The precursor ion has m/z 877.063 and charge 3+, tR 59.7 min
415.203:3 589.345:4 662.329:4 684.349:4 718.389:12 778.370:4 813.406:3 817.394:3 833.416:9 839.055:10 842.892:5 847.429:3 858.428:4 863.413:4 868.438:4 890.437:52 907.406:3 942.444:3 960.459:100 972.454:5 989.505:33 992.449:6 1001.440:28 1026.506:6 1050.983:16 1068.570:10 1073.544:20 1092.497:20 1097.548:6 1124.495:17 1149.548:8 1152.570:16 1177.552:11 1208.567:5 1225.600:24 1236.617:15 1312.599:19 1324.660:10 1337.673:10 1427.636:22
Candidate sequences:
#1 NPGIM(+15.99)VGMEEKDC(+57.02)YVGDEAQSKR [high, 99%]
Mods: oxidation on M5 and carbamidomethylation on C13; Monoisotopic mass: 2628.1618 Da; Matched intensity: 51%; Backbone bonds with an ion: 15 of 22; Measured neutral mass: 2628.167 Da; Order not shown by the fragments: P2-I4, G7-M8, A19-R23
Annotated peaks:
415.20	PGIM(+15.99) internal
589.35	y5
718.39	y6
778.37	y13++
833.42	y7
839.06	y22+++
842.89	y14++
890.44	y8
907.41	y15++
989.51	y9
1001.44	y17++
1050.98	y18++
1092.50	y19-CH4SO++
1124.50	y19++
1152.57	y10
1312.60	y11
1427.64	y12

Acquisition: Species listed for the study: Homo sapiens and Toxoplasma gondii RH. Sample conditions: strain: RH AP2XII-1 mAID / AP2XI-2 mAID; material: infected human foreskin fibroblast cells; genotype: AP2XII-1 and AP2XI-2 conditional double knockdown (auxin-inducible degron); treatment: indole-3-acetic acid (AP2 depletion); time: 48 h; medium: DMEM with 10% fetal bovine serum. The protease used was trypsin. Instrument of acquisition: Q Exactive HF.